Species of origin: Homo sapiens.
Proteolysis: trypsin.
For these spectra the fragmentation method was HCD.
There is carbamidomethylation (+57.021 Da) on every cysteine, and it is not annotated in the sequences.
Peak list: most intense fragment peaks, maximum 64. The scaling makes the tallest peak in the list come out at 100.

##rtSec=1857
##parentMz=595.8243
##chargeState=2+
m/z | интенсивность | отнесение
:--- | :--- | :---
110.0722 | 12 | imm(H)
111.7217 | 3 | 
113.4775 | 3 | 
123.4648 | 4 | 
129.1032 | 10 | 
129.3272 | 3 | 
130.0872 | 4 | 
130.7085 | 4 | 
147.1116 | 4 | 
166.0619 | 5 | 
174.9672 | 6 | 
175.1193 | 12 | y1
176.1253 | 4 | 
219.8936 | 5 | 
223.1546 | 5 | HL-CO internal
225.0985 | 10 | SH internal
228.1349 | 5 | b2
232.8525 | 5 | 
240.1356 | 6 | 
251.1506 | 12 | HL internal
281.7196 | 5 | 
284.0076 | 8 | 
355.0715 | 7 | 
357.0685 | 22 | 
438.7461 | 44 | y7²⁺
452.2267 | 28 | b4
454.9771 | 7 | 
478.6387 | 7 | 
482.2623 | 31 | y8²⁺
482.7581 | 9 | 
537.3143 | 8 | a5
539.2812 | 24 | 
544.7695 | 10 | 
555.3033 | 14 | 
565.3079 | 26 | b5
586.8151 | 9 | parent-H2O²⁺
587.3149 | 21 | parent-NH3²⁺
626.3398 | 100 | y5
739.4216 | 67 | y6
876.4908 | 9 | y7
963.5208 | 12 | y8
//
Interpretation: (+42.01)-GKSHLSVHQR (0.99)
Molecular formula: C50H83N19O15
Precursor mass error: +2.1 ppm
Share of listed intensity explained: 70%
Organism: Homo sapiens